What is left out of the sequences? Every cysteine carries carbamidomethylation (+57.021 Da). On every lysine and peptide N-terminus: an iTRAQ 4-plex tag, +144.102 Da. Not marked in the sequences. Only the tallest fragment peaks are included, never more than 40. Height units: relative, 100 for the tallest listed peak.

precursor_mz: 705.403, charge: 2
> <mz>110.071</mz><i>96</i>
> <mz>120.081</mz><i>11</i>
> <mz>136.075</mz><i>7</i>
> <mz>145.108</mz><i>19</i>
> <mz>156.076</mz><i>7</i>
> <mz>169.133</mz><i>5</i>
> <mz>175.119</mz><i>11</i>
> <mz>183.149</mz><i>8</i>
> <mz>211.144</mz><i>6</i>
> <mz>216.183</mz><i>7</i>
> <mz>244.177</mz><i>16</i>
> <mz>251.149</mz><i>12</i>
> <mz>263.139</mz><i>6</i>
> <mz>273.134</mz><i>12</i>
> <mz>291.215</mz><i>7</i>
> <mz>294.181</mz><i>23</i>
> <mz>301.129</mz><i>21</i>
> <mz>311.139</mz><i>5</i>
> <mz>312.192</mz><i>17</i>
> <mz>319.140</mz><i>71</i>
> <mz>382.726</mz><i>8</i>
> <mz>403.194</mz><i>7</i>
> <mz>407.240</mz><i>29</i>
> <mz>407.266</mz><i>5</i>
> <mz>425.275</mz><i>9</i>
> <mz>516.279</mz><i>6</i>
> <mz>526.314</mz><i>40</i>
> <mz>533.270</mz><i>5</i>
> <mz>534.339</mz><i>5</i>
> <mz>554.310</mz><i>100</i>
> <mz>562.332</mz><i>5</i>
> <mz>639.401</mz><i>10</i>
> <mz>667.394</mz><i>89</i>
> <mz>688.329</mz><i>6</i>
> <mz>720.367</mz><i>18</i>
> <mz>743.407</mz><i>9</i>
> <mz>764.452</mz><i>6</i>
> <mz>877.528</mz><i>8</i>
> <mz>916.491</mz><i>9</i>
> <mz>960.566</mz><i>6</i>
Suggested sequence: VYFLPITLHY, probability 99%
Modified residues: only the fixed ones | Chemical formula: C69[13C]3H104N13[15N]O15 | Calculated mass: 1408.7877 Da | Share of listed intensity explained: 85% | Cleavages seen: 7 of 9 | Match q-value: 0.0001 | Neutral mass: 1408.791 Da | Termini: one end was not made by the enzyme | Residues whose order the peaks leave open: T7-L8, H9-Y10
Ion assignments: y2 (319.140), y4 (533.270), y6 (743.407), b1 (244.177), b2 (407.240), b3 (554.310), b4 (667.394), b5 (764.452), b6 (877.528), y2-H2O (301.129), b7-H2O (960.566), a1 (216.183), a3 (526.314), a4 (639.401), internal LP-CO (183.149), internal LP (211.144), internal LH (251.149), internal PIT-H2O (294.181), internal YF (311.139), internal PIT (312.192), internal LPIT (425.275), internal PITLH (562.332), imm. H (110.071), imm. F (120.081), imm. Y (136.075), intact tag (145.108)

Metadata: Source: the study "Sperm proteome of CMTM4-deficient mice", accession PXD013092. organism=Mus musculus. Recorded for this sample: material: sperm; itraq mix: Cmtm4 knockout and wild type. Proteolysis was carried out with trypsin. MS instrument: Q Exactive.